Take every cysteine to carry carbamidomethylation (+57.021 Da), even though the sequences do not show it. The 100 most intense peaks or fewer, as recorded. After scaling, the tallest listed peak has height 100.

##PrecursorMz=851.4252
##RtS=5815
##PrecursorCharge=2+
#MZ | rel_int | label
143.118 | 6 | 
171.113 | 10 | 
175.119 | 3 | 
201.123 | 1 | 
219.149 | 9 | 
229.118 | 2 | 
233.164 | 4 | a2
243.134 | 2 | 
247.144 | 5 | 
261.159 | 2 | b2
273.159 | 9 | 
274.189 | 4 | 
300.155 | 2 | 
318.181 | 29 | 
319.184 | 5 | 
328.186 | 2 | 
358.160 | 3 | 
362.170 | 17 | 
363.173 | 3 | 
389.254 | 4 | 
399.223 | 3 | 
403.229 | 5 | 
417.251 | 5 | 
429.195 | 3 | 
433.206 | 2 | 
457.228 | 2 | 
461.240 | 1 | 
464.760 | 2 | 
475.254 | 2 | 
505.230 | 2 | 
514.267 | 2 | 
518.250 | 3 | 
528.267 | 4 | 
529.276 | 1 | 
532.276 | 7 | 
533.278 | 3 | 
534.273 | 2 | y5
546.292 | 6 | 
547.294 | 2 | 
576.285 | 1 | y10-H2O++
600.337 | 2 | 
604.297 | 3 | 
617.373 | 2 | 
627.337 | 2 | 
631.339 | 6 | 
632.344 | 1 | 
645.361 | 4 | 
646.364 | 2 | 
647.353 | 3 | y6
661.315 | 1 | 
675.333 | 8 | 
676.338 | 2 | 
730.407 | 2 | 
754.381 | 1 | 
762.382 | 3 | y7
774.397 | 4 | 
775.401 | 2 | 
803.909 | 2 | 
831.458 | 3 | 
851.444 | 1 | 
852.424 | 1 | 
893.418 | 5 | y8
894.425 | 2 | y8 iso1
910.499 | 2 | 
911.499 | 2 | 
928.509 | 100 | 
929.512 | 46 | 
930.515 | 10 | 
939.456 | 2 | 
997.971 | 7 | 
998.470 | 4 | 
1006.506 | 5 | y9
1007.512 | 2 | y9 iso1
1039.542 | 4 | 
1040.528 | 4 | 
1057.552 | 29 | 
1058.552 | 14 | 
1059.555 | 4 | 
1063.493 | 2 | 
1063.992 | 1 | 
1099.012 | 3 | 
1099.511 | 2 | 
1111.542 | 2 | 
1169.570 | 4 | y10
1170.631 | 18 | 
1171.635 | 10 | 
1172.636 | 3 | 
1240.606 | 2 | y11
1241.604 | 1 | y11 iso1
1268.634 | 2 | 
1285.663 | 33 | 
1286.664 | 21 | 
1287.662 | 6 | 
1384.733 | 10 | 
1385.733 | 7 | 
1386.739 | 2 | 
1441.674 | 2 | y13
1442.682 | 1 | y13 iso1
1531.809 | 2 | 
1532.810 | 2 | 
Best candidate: LFSNAYLMDLGGCIK (0.90)
Chemical formula: C76H120N18O22S2
Error: +5.4 ppm
Intensity explained: 6%
Bond coverage: 8 of 14
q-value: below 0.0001
Protein: Aldehyde dehydrogenase 1A1 (ALDH1A1, P48644)
Species: Bos taurus
Probably mixed in: AVFVDLEPTVIDEVR (2+, m/z 851.46): b2 171.113, y1 175.119, y2 274.189, b3 318.181, y3 403.229, b4 417.251, b5 532.276, y5 631.339, b6 645.361, y6 730.407, y7 831.458, y8 928.509, y9 1057.552, y10 1170.631, y11 1285.663, y12 1384.733, y13 1531.809

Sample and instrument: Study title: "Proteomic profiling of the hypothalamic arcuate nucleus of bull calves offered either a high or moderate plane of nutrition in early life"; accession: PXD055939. Species sampled: Bos taurus. Peptides were produced with trypsin as the protease. The instrument was Q Exactive HF, and the fragmentation method was HCD.